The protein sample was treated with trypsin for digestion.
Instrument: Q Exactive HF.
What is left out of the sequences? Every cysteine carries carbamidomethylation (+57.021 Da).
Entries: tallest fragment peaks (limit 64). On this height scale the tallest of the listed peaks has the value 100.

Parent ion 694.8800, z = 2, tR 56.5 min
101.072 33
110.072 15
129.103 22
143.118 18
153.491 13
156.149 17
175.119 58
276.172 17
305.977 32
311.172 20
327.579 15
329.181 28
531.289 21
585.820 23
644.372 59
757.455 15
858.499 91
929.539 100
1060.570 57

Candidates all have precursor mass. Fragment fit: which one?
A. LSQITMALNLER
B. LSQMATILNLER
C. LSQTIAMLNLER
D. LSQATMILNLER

B, that is, LSQMATILNLER. Looking at matched b and y ions, we get 5 for A, 8 for B, 5 for C and 6 for D.

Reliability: 99%
Peak identities: 101.072 Imm-Q; 175.119 y1; 311.172 b3-H2O; 329.181 b3; 531.289 y4; 585.820 y10-H2O²⁺; 644.372 y5; 757.455 y6; 858.499 y7; 929.539 y8; 1060.570 y9